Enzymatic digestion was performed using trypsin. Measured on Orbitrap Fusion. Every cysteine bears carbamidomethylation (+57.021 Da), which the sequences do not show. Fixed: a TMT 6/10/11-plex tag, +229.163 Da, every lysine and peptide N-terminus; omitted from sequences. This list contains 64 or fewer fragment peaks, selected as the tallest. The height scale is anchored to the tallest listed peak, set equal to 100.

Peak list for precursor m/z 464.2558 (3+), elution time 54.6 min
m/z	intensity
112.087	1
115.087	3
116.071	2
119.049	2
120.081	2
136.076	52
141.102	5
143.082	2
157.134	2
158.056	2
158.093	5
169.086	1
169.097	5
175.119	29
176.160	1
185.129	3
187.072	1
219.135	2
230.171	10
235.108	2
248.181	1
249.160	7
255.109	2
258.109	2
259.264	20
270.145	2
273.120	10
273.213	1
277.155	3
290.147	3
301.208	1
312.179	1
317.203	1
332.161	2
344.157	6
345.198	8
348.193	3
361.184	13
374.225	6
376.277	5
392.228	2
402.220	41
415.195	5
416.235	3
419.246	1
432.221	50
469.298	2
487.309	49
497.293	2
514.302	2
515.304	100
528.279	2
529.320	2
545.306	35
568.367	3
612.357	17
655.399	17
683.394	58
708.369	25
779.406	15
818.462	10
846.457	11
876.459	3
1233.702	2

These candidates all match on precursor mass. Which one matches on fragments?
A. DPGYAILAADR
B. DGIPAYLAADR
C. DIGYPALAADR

Candidate B.

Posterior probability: 0.99
Fragment assignments: b3 at 515.304 | b5 at 683.394 | immonium Y at 136.076 | y4 at 432.221 | a3 at 487.309 | b2 at 402.220 | y5 at 545.306 | y1 at 175.119 | y6 at 708.369 | a5 at 655.399 | b4 at 612.357 | y7 at 779.406 | y3 at 361.184 | b6 at 846.457 | intact tag at 230.171 | y2-NH3 at 273.120 | a6 at 818.462 | b1 at 345.198 | internal YL-CO at 249.160 | y3-NH3 at 344.157 | a2 at 374.225 | y1-NH3 at 158.093 | internal PA at 169.097 | internal PA-CO at 141.102 | y4-NH3 at 415.195 | internal YL at 277.155 | internal AYL at 348.193 | internal LA at 185.129 | y2 at 290.147 | y8 at 876.459 | internal AA-CO at 115.087 | internal PAY at 332.161 | internal LA-CO at 157.134 | internal AAD at 258.109 | b3-H2O at 497.293 | y5-NH3 at 528.279 | internal AA at 143.082 | internal AY at 235.108 | a1 at 317.203 | immonium R-NH3 at 112.087 | internal AD at 187.072